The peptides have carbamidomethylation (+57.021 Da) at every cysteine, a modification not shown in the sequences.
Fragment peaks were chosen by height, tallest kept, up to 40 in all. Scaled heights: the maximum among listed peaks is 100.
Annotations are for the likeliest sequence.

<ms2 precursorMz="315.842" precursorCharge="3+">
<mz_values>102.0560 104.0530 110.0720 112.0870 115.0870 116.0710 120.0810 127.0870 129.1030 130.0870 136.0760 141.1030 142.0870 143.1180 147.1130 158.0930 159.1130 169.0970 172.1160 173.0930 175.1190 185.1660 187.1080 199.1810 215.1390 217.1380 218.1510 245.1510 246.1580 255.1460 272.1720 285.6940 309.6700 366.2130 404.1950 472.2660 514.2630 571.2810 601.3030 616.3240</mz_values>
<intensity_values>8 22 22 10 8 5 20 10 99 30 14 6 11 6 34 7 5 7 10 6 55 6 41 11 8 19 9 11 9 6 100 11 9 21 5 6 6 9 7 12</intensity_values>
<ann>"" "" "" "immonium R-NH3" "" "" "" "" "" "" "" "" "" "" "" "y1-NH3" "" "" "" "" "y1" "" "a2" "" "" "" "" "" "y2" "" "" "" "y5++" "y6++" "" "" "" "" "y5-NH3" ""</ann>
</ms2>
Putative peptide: DVLDRTAR (confidence 0.50) or DVLESARR (confidence 0.25)
Observed mass: 944.504 Da

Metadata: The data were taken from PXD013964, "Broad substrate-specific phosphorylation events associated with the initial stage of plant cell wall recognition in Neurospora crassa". Source organism: Neurospora crassa. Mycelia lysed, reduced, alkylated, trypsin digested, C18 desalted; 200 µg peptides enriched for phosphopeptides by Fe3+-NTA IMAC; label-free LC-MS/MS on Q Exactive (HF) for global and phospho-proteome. Conditions of this sample: strain: FGSC 2489; genotype: wild type; medium: Vogel's salts, pre-grown on 2% sucrose; treatment: D-galacturonic acid + L-rhamnose; dose: 1 mM each; time: 2 minute. Digestion: trypsin.